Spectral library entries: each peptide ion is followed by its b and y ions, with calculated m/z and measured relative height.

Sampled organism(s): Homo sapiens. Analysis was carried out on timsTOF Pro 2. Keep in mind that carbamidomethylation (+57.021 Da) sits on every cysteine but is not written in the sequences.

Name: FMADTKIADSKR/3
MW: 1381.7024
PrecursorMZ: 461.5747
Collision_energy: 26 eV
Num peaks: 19
279.1162 32 b2
303.2139 22 y2
345.2007 33 y6++
390.2459 28 y3
409.2481 20 y7++
459.7720 51 y8++
465.1802 17 b4
505.2729 22 y4
517.2855 5 y9++
552.8040 71 y10++
576.3100 77 y5
618.3243 24 y11++
689.3940 100 y6
694.3229 13 b6
807.4069 4 b7
817.4890 32 y7
918.5367 8 y8
1033.5636 14 y9
1104.6007 9 y10

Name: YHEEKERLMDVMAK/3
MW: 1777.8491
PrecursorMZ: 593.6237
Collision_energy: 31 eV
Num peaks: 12
301.1295 88 b2
349.1904 31 y3
430.1721 37 b3
448.2588 21 y4
559.2147 51 b4
666.3061 87 b10++
675.3494 100 y11++
715.8403 37 b11++
739.8707 66 y12++
781.3605 60 b12++
808.4001 78 y13++
1331.6049 63 b10

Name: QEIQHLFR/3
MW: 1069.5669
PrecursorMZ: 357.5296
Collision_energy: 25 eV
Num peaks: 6
258.1085 25 b2
286.6688 38 y4++
322.1874 100 y2
435.2714 72 y3
572.3303 53 y4
700.3889 17 y5

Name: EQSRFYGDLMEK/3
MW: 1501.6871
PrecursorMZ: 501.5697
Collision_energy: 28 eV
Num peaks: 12
276.1554 51 y2
407.1959 69 y3
428.1995 46 y7++
501.2416 39 b4
520.2800 100 y4
614.2768 19 b10++
623.3002 54 y10++
635.3069 37 y5
692.3284 90 y6
855.3917 34 y7
983.4218 46 b8
1245.5933 34 y10

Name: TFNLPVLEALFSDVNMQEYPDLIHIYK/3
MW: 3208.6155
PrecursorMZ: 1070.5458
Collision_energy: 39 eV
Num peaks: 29
249.1234 17 b2
310.1761 18 y2
363.1663 58 b3
476.2504 100 b4
560.3191 46 y4
573.3031 54 b5
581.3188 32 y9++
672.3715 19 b6
709.8694 26 y11++
785.4556 31 b7
786.4872 46 y6
881.9453 19 y14++
914.4982 32 b8
939.4587 17 y15++
982.9747 8 y16++
985.5353 8 b9
998.5670 23 y8
1056.5089 10 y17++
1098.6194 39 b10
1148.5696 19 y19++
1213.0908 36 y20++
1245.6877 9 b11
1269.6329 16 y21++
1319.1671 18 y22++
1367.6935 82 y23++
1424.2355 9 y24++
1447.7467 26 b13
1481.2570 50 y25++
1663.8148 17 y13

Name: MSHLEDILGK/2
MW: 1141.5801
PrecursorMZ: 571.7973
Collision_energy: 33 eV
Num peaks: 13
204.1343 30 y2
317.2183 46 y3
356.1387 96 b3
430.3024 14 y4
469.2228 100 b4
545.3293 56 y5
598.2654 99 b5
674.3719 52 y6
713.2923 76 b6
787.4560 75 y7
826.3763 70 b7
924.5149 68 y8
1011.5469 49 y9

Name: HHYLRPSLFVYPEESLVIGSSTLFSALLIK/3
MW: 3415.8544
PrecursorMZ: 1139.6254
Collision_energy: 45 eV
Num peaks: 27
260.1969 75 y2
275.1251 47 b2
486.3650 20 y4
557.4021 14 y5
576.3091 30 b9++
644.4341 27 y6
707.3736 73 b5
707.3749 86 b11++
791.5026 28 y7
820.4226 29 b13++
904.5866 38 y8
928.4600 29 b15++
985.0020 34 b16++
1005.6343 30 y9
1034.5361 39 b17++
1091.0782 100 b18++
1119.5890 32 b19++
1133.6327 53 y21++
1163.1050 81 b20++
1206.6210 91 b21++
1236.7198 44 y12
1257.1448 35 b22++
1313.6869 67 b23++
1349.8038 25 y13
1413.7427 38 b11
1448.8723 42 y14
1571.8756 19 y28++

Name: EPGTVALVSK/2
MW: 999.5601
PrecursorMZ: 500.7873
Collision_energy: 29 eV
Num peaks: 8
234.1448 50 y2
333.2133 99 y3
446.2973 87 y4
517.3344 32 y5
616.4028 93 y6
717.4505 49 y7
774.4720 100 y8
871.5247 18 y9

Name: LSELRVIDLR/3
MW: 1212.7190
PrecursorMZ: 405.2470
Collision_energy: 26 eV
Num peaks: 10
288.2030 100 y2
386.2454 26 y6++
403.2299 58 y3
442.7874 27 y7++
507.3087 53 y8++
516.3140 73 y4
550.8248 69 y9++
599.3511 35 b5
615.3824 61 y5
698.4196 14 b6

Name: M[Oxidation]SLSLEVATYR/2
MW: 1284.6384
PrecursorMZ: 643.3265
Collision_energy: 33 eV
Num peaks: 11
235.0747 48 b2
348.1588 41 b3
439.2299 23 y3
510.2671 52 y4
609.3355 100 y5
677.3174 23 b6
738.3781 63 y6
851.4622 40 y7
938.4942 99 y8
948.4706 11 b9
1051.5782 24 y9